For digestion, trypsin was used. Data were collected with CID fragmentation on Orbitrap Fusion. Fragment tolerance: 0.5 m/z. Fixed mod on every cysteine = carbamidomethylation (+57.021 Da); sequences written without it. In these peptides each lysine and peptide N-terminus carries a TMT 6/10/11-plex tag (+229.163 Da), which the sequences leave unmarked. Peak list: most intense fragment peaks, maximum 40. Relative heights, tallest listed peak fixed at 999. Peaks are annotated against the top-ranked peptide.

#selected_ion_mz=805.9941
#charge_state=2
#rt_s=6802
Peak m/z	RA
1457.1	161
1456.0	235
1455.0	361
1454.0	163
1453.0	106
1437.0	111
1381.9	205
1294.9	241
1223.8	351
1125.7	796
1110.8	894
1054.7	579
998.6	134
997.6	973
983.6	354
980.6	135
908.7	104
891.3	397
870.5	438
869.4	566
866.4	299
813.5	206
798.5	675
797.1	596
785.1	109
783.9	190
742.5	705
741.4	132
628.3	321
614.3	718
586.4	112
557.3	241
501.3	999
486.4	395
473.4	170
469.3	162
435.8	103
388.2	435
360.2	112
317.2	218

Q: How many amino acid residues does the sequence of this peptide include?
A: Residues: 14.

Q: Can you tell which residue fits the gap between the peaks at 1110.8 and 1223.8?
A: Observed difference: 113.0. Matching residue: leucine or isoleucine (L/I). Residue mass: 113.1.

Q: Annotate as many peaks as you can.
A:
501.3  b3
997.6  y10
1110.8  y11
1125.7  b10
614.3  b4
742.5  b5
798.5  y8
797.1  precursor-H2O^2
1054.7  b9
869.4  y9
388.2  b2
486.4  y4
983.6  b8
1223.8  y12
628.3  y6
1294.9  y13
557.3  y5
317.2  b1
813.5  b6
473.4  a3
469.3  y4-NH3
980.6  y10-NH3
998.6  y10 M+1
741.4  y7
360.2  a2
586.4  a4
1437.0  b13
435.8  y9^2

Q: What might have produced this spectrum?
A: SALIQAGLAAPLTR - 0.99

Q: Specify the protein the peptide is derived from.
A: Uncharacterized protein (PAPYR_10154, A0ABQ8U6N1), residues 103 to 116.